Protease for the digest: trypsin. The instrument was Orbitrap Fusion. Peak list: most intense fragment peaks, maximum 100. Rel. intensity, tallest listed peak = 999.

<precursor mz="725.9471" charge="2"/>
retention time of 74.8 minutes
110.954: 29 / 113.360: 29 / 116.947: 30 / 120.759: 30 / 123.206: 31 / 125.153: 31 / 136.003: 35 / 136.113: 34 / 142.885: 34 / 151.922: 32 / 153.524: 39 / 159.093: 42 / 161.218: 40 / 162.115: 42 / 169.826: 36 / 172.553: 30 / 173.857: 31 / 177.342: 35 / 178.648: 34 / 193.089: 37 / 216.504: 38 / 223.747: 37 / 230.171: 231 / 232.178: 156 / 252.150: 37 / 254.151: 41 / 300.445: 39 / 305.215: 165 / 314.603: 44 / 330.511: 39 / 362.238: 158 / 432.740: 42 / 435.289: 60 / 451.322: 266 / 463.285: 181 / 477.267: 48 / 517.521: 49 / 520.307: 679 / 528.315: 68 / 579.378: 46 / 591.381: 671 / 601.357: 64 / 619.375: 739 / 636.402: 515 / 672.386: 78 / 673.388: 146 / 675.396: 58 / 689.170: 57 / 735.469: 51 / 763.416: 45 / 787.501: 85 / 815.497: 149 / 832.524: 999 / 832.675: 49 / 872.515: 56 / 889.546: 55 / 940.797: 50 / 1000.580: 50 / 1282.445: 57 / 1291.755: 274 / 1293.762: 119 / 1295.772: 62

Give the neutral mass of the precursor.
In daltons, 1449.880, from (m/z − 1.00728) × 2.

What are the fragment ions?
y1 451.322
y2 579.378
y3 636.402
y4 735.469
y5 832.524
b1 362.238
b2 463.285
b3 520.307
b4 619.375
b6 815.497
b7 872.515
b8 1000.580
a2 435.289
a4 591.381
a6 787.501
internal GVP 254.151
cleaved tag 305.215

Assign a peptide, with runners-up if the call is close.
[TMTpro]-GTGVPVGQK[TMTpro]
Est. probability: 99%
Other contenders: none found